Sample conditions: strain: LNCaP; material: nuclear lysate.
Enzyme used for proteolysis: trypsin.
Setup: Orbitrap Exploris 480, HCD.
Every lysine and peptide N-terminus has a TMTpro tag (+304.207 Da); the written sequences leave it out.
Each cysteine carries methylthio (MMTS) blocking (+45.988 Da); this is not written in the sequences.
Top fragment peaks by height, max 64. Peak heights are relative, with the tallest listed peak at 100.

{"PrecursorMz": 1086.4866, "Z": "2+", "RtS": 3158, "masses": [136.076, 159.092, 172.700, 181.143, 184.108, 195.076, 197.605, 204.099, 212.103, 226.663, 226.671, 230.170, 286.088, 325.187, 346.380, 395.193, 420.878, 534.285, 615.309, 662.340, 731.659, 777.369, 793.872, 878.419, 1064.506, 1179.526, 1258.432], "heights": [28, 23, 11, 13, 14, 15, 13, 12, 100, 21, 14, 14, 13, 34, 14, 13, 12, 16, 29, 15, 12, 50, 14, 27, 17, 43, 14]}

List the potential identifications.
NDQDTWDYTNPNLSGQ (confidence 99%)

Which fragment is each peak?
212.10 → NP internal
777.37 → b4
1179.53 → b7
325.19 → PNL internal
615.31 → y6
136.08 → imm(Y)
878.42 → b5
159.09 → imm(W)
1064.51 → b6
534.29 → b2
662.34 → b3
184.11 → NP-CO internal
204.10 → y2

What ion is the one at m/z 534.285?
Ion b2 is the peak at m/z 534.285: the first 2 residues (ND), charge 1+.

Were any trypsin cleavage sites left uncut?
None present.

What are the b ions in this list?
b2, b3, b4, b5, b6 and b7.

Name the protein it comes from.
Heterogeneous nuclear ribonucleoprotein L (HNRNPL, P14866), residues 278 to 293.